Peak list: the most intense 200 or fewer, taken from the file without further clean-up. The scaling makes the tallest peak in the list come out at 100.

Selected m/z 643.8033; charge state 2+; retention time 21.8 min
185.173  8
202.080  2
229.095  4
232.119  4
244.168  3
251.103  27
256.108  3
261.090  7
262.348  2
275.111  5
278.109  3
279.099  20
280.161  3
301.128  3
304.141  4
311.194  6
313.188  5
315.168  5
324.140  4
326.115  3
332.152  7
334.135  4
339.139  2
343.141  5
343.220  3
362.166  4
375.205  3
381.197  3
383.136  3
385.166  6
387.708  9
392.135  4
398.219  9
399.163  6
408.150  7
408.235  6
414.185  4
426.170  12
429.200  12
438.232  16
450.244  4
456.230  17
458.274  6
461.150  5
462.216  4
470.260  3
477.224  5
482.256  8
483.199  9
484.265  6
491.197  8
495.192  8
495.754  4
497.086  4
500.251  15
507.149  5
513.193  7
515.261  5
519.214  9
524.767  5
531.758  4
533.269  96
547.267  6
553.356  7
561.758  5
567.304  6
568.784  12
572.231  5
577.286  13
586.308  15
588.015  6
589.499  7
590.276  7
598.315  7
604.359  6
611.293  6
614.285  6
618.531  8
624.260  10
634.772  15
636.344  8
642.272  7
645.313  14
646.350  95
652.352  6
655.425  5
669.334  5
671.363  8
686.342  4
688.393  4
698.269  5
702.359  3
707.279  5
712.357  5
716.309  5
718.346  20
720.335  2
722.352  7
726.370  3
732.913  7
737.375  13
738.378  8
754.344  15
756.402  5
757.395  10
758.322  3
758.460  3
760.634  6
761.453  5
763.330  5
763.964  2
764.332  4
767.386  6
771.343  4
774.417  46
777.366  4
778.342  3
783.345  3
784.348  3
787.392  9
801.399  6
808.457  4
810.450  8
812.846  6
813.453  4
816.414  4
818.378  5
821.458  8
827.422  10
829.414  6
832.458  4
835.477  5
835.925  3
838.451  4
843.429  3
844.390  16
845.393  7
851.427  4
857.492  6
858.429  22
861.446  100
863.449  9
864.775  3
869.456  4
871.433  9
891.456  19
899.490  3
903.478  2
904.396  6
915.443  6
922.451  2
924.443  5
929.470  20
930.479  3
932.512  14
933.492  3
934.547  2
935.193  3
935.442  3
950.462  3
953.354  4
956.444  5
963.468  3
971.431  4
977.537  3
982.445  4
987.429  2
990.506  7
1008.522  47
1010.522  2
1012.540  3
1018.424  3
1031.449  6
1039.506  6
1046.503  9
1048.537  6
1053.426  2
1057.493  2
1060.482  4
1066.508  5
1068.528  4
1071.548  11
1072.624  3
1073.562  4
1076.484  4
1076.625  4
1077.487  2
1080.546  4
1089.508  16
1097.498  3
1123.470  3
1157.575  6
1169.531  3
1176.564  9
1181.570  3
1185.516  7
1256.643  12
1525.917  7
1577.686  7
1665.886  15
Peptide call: DYFSQLSNNAK
Confidence: confident
Elemental formula: C56H83N15O20
Error: -1.4 ppm
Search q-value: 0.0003
Protein match: Apolipoprotein A-IV (APOA4, P06727)
Cleavage: one end was not made by the enzyme
Peak assignments: 533.269 y5; 646.350 y6; 774.417 y7; 387.708 y7(2+); 861.446 y8; 1008.522 y9; 279.099 b2; 426.170 b3; 513.193 b4; 754.344 b6; 315.168 y3-NH3; 515.261 y5-H2O; 756.402 y7-H2O; 757.395 y7-NH3; 843.429 y8-H2O; 990.506 y9-H2O; 495.754 y9-H2O(2+); 577.286 y10-H2O(2+); 261.090 b2-H2O; 408.150 b3-H2O; 495.192 b4-H2O; 1123.470 b10-NH3; 251.103 a2; 229.095 NN internal

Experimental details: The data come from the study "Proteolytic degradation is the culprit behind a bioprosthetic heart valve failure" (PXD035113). Derived from Homo sapiens. Digestion was done with trypsin. The instrument was maXis.